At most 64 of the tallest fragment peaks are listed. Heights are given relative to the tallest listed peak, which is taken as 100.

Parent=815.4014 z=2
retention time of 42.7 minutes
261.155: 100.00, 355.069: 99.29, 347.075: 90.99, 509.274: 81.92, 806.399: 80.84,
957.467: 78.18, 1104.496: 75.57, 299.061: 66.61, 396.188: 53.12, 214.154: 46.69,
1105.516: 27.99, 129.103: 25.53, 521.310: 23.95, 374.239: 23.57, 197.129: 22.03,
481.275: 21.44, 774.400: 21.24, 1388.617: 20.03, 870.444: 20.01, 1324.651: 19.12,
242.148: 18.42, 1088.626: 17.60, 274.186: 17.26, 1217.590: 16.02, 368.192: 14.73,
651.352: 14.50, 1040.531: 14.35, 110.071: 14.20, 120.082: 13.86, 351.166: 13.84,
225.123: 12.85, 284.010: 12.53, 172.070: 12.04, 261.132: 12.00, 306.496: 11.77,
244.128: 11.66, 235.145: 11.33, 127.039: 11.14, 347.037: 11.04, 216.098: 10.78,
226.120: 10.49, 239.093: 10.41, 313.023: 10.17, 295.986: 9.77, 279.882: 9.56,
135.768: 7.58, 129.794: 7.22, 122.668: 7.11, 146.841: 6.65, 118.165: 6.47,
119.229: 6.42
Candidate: QLGNIM(ox)SGYEFINK [firm]
Mods: oxidation on M6
Molecular formula: C72H112N18O23S
Theoretical neutral mass: 1628.7868 Da
Intensity explained: 52%
Bond coverage: 8 of 13
Protein match: Tyrosine--tRNA ligase, mitochondrial (YARS2, Q9Y2Z4)
Location: 247-260
Order not fixed by the main ion series: Q1-L2, G3-N4, G8-E10, N13-K14
Assignments: 120.082 immonium F; 129.103 y1-H2O; 172.070 int GN; 214.154 a2; 225.123 b2-NH3; 242.148 b2; 244.128 y2-NH3; 261.155 y2; 374.239 y3; 396.188 b4-NH3; 509.274 b5-NH3; 521.310 y4; 806.399 parent-H2O^2+; 870.444 y7; 957.467 y8; 1104.496 y9; 1217.590 y10; 1324.651 y12-CH4SO

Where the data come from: Sampled organism(s): Homo sapiens. How were the ions fragmented? By HCD.